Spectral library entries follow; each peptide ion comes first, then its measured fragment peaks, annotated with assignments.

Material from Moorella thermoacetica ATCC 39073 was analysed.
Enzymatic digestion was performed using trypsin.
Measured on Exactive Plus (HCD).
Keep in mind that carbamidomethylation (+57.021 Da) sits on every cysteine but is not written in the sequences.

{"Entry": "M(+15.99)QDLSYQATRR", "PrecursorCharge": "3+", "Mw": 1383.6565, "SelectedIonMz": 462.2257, "mz_values": [97.348, 101.071, 102.055, 110.071, 112.087, 113.071, 115.087, 116.071, 120.081, 129.103, 130.086, 136.075, 149.045, 158.093, 165.069, 167.044, 167.056, 175.105, 175.119, 187.144, 195.075, 201.123, 212.102, 223.107, 229.118, 252.156, 255.144, 259.074, 265.044, 272.171, 276.100, 282.071, 287.150, 292.093, 292.127, 307.670, 316.149, 316.185, 327.128, 341.016, 343.207, 350.135, 359.027, 364.694, 367.160, 373.855, 391.127, 397.716, 407.209, 408.855, 409.190, 410.867, 414.199, 415.243, 416.542, 419.202, 429.089, 429.214, 435.220, 440.892, 441.231, 444.542, 450.546, 456.551, 457.220, 457.468, 486.278, 486.736, 488.769, 497.774, 503.300, 504.297, 532.284, 533.280, 537.764, 538.278, 544.251, 546.279, 546.778, 555.287, 560.278, 591.324, 597.307, 601.305, 601.796, 602.300, 609.793, 610.308, 610.804, 612.778, 613.279, 614.339, 615.330, 619.317, 624.308, 656.336, 656.792, 657.331, 777.398, 864.430], "intensity_values": [2, 21, 2, 40, 10, 2, 5, 2, 11, 10, 2, 21, 4, 3, 36, 4, 2, 2, 32, 7, 6, 13, 8, 5, 6, 5, 8, 5, 7, 4, 8, 10, 4, 3, 3, 2, 3, 11, 4, 7, 4, 4, 56, 7, 4, 4, 4, 39, 4, 6, 6, 3, 3, 6, 7, 11, 23, 23, 11, 20, 100, 2, 11, 11, 6, 5, 13, 23, 5, 100, 4, 4, 5, 2, 3, 3, 13, 6, 9, 91, 6, 6, 3, 4, 5, 6, 3, 6, 81, 4, 4, 9, 2, 32, 44, 8, 4, 4, 5, 8], "annotation": ["", "imm. Q", "", "", "imm. R-NH3", "", "", "", "", "", "", "imm. Y", "", "y1-NH3", "", "", "", "", "y1", "", "", "int. LS", "b2-CH4SO", "", "int. DL", "y4²⁺", "", "b2-NH3", "", "", "b2", "", "", "", "int. YQ", "y5-NH3²⁺", "int. DLS", "y5²⁺", "b3-CH4SO", "", "", "", "", "", "", "", "b3", "y6²⁺", "", "", "", "", "", "y3-NH3", "", "", "", "", "", "precursor-CH4SO³⁺", "y7²⁺", "", "", "precursor-NH3³⁺", "", "", "y4-NH3", "", "y8-H2O²⁺", "y8²⁺", "y4", "", "", "", "", "", "", "y9-H2O²⁺", "y9-NH3²⁺", "y9²⁺", "", "", "", "", "", "", "", "y10-H2O²⁺", "y10-NH3²⁺", "", "", "y5-NH3", "", "y10²⁺", "", "", "", "", "y6-NH3", "y7-NH3"]}
Est. probability: 0.99

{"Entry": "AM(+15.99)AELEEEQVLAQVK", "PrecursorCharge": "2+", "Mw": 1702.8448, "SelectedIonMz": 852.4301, "mz_values": [120.081, 127.087, 129.102, 130.086, 136.076, 138.055, 147.113, 155.081, 159.091, 173.092, 175.119, 185.129, 185.165, 199.180, 200.102, 200.139, 201.087, 201.124, 202.053, 215.138, 219.080, 219.150, 226.118, 228.134, 243.132, 246.181, 247.074, 254.150, 259.092, 290.117, 299.171, 313.188, 314.171, 348.122, 355.160, 356.229, 357.214, 374.240, 376.117, 390.245, 391.164, 401.148, 404.226, 412.256, 419.158, 443.209, 445.277, 468.253, 504.251, 532.242, 553.309, 558.361, 564.264, 597.277, 615.263, 624.350, 657.430, 660.345, 692.321, 693.310, 728.347, 729.339, 768.463, 785.488, 799.388, 810.426, 820.436, 823.410, 824.405, 843.457, 857.400, 862.426, 880.390, 909.450, 910.434, 914.531, 922.472, 927.443, 928.426, 939.468, 975.505, 1025.555, 1026.538, 1041.508, 1043.573, 1047.430, 1053.515, 1108.566, 1109.573, 1112.547, 1145.622, 1146.491, 1154.604, 1168.539, 1172.616, 1285.698, 1299.716, 1331.596, 1414.740, 1485.775], "intensity_values": [22, 7, 29, 11, 16, 100, 18, 17, 24, 5, 26, 4, 5, 4, 7, 5, 11, 5, 41, 5, 84, 8, 13, 5, 7, 21, 4, 6, 5, 46, 4, 7, 11, 14, 13, 12, 12, 19, 8, 4, 13, 7, 17, 6, 34, 6, 49, 8, 8, 11, 4, 39, 5, 6, 6, 7, 17, 7, 4, 4, 6, 5, 6, 14, 6, 10, 10, 7, 10, 13, 5, 15, 4, 6, 5, 24, 5, 5, 6, 5, 10, 4, 5, 6, 40, 5, 7, 4, 5, 5, 9, 5, 9, 12, 55, 40, 11, 10, 16, 35], "annotation": ["", "", "y1-H2O", "y1-NH3", "", "", "y1", "b2-CH4SO", "", "int. AE-CO", "", "int. LA", "", "", "int. AQ", "int. QV-CO", "int. AE", "", "", "int. EL-CO", "b2", "", "b3-CH4SO", "int. QV", "int. EL", "y2", "", "", "int. EE", "b3", "int. AQV", "int. LAQ", "int. AEL", "int. M(+15.99)AE", "b4-CH4SO", "y3-H2O", "y3-NH3", "y3", "", "", "a4", "b4-H2O", "", "int. QVLA", "b4", "", "y4", "", "a5", "b5", "", "y5", "", "", "", "", "y6", "", "", "", "", "", "y7-NH3", "y7", "", "", "", "", "", "", "", "", "", "", "", "y8", "", "", "", "", "", "y9-H2O", "y9-NH3", "", "y9", "b9", "", "", "", "", "", "b10", "y10-H2O", "", "y10", "y11", "", "", "y12", "y13"]}
Est. probability: 0.99